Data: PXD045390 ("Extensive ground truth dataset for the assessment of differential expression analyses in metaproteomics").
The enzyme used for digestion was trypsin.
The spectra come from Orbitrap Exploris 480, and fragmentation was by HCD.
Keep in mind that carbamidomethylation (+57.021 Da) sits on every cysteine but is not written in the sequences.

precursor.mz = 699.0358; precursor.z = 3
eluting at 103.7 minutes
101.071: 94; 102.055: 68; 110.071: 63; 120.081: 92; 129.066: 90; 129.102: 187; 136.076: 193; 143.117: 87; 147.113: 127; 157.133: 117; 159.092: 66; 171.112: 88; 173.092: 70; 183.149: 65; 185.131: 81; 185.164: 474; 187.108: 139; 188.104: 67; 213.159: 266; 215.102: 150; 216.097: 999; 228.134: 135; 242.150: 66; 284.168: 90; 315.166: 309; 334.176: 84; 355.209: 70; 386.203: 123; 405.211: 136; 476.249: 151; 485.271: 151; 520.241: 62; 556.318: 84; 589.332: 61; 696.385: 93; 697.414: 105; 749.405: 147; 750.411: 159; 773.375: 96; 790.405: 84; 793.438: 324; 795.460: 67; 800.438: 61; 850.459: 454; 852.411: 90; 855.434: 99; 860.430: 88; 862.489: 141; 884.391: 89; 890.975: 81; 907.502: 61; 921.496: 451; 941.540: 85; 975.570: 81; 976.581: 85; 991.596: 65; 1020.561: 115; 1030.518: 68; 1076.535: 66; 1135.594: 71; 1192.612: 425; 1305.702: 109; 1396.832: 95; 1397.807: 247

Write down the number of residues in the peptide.
The peptide is 21 residues long.

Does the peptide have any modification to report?
None.

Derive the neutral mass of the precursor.
First m/z − 1.00728, then × 3: 2094.086 Da.

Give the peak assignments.
int AG-CO: 101.071
imm(H): 110.071
int AG: 129.066
y1-H2O: 129.102
imm(Y): 136.076
int VA-CO: 143.117
y1: 147.113
int VA: 171.112
int DV-CO: 187.108
a2: 188.104
int DV: 215.102
b2: 216.097
int VAG: 228.134
int AGI: 242.150
y2: 284.168
b3: 315.166
int GIY: 334.176
y3: 355.209
b4: 386.203
int AGIY: 405.211
y6: 696.385
b8-NH3: 773.375
b8: 790.405
y7: 793.438
y8: 850.459
y18 2+: 890.975
y9: 921.496
y10: 1020.561
y11: 1135.594
y12: 1192.612
y13: 1305.702

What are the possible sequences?
TNVAGIYAIGDVAGPPMLAHK, high